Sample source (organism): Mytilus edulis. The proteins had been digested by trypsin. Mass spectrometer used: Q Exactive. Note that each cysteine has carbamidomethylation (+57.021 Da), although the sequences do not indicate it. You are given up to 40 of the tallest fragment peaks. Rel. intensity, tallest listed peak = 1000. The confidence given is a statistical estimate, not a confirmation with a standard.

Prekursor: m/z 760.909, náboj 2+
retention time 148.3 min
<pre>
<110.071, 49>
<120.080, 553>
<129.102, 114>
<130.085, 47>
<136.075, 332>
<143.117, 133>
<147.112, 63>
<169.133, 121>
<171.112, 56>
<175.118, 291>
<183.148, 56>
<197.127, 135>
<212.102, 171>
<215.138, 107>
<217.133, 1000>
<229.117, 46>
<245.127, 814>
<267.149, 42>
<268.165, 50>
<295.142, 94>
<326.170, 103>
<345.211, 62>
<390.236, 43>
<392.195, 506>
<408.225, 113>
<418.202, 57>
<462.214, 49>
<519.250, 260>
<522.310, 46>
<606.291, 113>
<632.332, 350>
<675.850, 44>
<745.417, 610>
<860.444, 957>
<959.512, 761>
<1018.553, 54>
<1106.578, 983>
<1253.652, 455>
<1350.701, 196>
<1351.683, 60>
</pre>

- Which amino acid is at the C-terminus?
  R (arginine).

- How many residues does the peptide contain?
  A total of 13 residues.

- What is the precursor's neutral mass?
  It is 1519.803 Da, since (m/z − 1.00728) × 2 gives that value.

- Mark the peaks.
  175.118 (y1); 418.202 (y3); 519.250 (y4); 632.332 (y5); 745.417 (y6); 860.444 (y7); 959.512 (y8); 1106.578 (y9); 1253.652 (y10); 1350.701 (y11); 675.850 (y11(2+)); 171.112 (b2); 268.165 (b3); 143.117 (a2); 197.127 (int. LT-H2O); 215.138 (int. LT); 217.133 (int. PF-CO); 229.117 (int. DL); 245.127 (int. PF); 267.149 (int. FF-CO); 295.142 (int. FF); 392.195 (int. PFF); 606.291 (int. PFFVD); 120.080 (imm. F)

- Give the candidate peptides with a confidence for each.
  GLPFFVDLLTQDR 99%

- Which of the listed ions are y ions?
  y1, y3, y4, y5, y6, y7, y8, y9, y10 and y11.

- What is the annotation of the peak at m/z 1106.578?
  The peak at m/z 1106.578 comes from y9, that is, the last 9 residues (FVDLLTQDR), charge 1+.

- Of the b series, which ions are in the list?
  b2 and b3.